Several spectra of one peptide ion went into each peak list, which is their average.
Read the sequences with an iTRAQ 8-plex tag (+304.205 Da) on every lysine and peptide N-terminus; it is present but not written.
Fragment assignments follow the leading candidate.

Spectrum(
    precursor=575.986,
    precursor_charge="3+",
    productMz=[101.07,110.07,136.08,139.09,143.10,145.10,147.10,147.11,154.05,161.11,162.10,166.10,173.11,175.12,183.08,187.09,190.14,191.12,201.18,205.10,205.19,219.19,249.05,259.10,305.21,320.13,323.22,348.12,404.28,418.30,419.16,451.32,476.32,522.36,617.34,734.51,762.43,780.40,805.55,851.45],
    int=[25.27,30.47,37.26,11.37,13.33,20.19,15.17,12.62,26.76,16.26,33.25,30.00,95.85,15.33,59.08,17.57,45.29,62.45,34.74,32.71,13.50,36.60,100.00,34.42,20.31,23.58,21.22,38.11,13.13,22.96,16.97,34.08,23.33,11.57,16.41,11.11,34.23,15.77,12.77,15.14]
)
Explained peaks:
| m/z | ion |
|---|---|
| 175.12 | y(1) +R |
| 617.34 | y(5) |
| 780.40 | y(6) +Y |
| 851.45 | y(7) +A |
| 418.30 | b(1) +L |
| 762.43 | b(5) |
| 101.07 | imm(Q) |
| 136.08 | imm(Y) |
| 305.21 | whole tag |
What it could be:
1. LESAGIAYTVNQR (prob. 0.90)
Formula: C68[13C]7H124N21[15N]O24 | Matched intensity: 18% | Backbone bonds with an ion: 6 of 12 | Protein's organism: Escherichia coli

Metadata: The sample was sourced from Escherichia coli. Fragmentation method: HCD.